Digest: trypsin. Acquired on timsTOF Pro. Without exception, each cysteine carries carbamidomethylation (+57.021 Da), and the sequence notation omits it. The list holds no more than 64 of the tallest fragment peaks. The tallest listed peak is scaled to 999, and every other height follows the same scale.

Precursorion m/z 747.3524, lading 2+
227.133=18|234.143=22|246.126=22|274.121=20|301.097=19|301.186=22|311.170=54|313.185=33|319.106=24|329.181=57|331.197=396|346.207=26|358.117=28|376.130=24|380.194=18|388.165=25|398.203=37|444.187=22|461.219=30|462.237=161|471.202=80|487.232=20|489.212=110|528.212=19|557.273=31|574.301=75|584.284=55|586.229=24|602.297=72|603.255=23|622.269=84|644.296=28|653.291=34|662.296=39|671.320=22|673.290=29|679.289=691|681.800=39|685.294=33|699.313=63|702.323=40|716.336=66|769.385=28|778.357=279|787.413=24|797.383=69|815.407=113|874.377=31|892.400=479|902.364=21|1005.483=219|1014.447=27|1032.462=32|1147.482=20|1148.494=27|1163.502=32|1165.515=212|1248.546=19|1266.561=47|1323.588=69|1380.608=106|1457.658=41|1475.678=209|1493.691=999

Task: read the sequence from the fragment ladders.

Neutral precursor mass: 1492.690 Da, from m/z 747.3524 at charge 2+.

y fragments, read from the C-terminus, starting with one water and one proton (19.018):
y2 234.143: +215.125 = tentatively K + S, order unknown
y3 331.197: +97.054 = P
y4 462.237: +131.040 = M
y5 622.269: +160.032 = C(+57.02)
y6 679.289: +57.020 = G
y7 778.357: +99.068 = V
y8 892.400: +114.043 = N
y9 1005.483: +113.083 = L/I
y10 1165.515: +160.032 = C(+57.02)
y11 1266.561: +101.046 = T
y12 1323.588: +57.027 = G
y13 1380.608: +57.020 = G
Last y ion to MH+: 113.09 = L/I

b ions: N-terminus first, starting mass one proton (1.007):
b? 329.181: +328.174 = residues not identified by this step
b? 489.212: +160.031 = C(+57.02)
b? 602.297: +113.085 = L/I
b? 716.336: +114.039 = N
b? 815.407: +99.071 = V
b? 1032.462: +217.055 = tentatively C(+57.02) + G, order unknown
b? 1163.502: +131.040 = M
End of the b ladder to MH+ - H2O: 312.18 = possibly R + R

Putting the steps together: LGGTCLNVGCMP[215.125 Da]. This is not a full sequence. L stands for leucine or isoleucine, which have the same mass.

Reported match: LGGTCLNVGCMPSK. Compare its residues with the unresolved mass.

The gap of 215.125 is SK, calculated 215.127.
The whole peptide comes to 1492.684 Da, against 1492.690 measured.

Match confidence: 99%
Ion assignments: y2 (234.143); CL-CO internal (246.126); CL internal (274.121); GTC-H2O internal (301.097); a4 (301.186); b4-H2O (311.170); y3-H2O (313.185); GTC internal (319.106); b4 (329.181); y3 (331.197); GGTC internal (376.130); CLN internal (388.165); a5 (461.219); y4 (462.237); b5-H2O (471.202); CLNV internal (487.232); b5 (489.212); a6 (574.301); b6-H2O (584.284); b6 (602.297); y5 (622.269); y12-H2O 2+ (653.291); y12 2+ (662.296); y6 (679.289); y13-H2O 2+ (681.800); b7-NH3 (699.313); b7 (716.336); y7 (778.357); a8 (787.413); b8 (815.407); y8 (892.400); y9 (1005.483); b10-H2O (1014.447); b10 (1032.462); y10-NH3 (1148.494); b11 (1163.502); y10 (1165.515); y11-H2O (1248.546); y11 (1266.561); y12 (1323.588); y13 (1380.608); parent (1493.691)